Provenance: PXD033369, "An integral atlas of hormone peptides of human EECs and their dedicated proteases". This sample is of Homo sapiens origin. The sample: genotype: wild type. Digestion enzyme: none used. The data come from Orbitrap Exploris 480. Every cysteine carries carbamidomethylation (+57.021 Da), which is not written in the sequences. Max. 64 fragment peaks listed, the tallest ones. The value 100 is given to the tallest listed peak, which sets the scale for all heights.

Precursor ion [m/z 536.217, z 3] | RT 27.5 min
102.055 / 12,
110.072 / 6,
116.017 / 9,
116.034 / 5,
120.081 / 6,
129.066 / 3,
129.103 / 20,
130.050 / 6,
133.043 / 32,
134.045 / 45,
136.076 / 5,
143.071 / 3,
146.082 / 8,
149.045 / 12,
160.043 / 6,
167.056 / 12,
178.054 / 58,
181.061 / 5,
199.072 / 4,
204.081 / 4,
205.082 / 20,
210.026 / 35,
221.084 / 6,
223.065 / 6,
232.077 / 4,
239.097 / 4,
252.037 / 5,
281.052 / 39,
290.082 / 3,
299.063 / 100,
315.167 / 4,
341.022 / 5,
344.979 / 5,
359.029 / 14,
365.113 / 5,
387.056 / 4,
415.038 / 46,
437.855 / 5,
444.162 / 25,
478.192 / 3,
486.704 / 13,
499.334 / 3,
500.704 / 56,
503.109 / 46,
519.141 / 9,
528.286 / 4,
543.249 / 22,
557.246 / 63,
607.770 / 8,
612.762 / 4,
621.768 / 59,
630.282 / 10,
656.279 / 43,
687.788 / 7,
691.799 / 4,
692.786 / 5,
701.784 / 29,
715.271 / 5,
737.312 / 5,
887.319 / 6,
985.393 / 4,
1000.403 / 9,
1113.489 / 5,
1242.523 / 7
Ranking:
1. KECCHGDLLECAD, probability 99%
PTMs: only the fixed ones
Formula: C62H99N19O25S3
Backbone bonds with an ion: 7 of 12
Protein match: Albumin (ALB, P02769)
Protein positions: 266-278
Taxon: Bos taurus
Observed mass: 1605.629 Da
Order not shown by the fragments: K1-H5, G6-D7
Identified fragments: b9²⁺ = 557.246, b10²⁺ = 621.768, b8²⁺ = 500.704, y1 = 134.045, imm. C(cam) = 133.043, b11²⁺ = 701.784, b7²⁺ = 444.162, y2 = 205.082, imm. E = 102.055, b8 = 1000.403, b10 = 1242.523, b7 = 887.319, imm. H = 110.072, y1-H2O = 116.034, b5 = 715.271, y3 = 365.113, b9 = 1113.489, b10-H2O²⁺ = 612.762